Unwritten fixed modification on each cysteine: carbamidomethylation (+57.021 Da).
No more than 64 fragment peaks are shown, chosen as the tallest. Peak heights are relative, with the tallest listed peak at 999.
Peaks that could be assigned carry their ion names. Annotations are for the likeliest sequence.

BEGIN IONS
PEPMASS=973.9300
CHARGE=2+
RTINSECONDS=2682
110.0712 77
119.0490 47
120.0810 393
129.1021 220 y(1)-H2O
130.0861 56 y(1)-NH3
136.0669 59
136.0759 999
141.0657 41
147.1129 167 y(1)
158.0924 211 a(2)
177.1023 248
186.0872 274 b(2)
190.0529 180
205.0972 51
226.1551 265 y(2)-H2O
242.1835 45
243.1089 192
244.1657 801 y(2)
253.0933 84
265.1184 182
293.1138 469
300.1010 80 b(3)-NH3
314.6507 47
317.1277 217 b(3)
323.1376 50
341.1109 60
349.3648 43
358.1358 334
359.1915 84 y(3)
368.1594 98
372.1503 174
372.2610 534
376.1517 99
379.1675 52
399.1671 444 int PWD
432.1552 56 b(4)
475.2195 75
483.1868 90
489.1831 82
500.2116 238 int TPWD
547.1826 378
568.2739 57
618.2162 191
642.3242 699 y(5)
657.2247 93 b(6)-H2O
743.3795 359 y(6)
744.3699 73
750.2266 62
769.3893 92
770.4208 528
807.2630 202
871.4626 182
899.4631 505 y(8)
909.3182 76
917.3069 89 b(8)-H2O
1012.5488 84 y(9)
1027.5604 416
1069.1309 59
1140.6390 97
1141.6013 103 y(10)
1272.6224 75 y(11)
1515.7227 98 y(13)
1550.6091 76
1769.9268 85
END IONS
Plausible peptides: {"NAMN(deam)QDMEIGVTPWDPK": "high, 90%"}
Mods: deamidation on N4 | Formula: C83H127N21O29S2 | Precursor mass error: -4.9 ppm | Explained intensity: 41% | Bond coverage: 12 of 16 | From protein: G protein-activated inward rectifier potassium channel 4 (KCNJ5, P48544) | Measured neutral mass: 1945.845 Da | Order not fixed by the main ion series: N1-A2, Q5-D6, G10-V11, P13-W14

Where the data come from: The sample was sourced from Homo sapiens. Digestion was done with trypsin. Spectra were acquired by HCD fragmentation.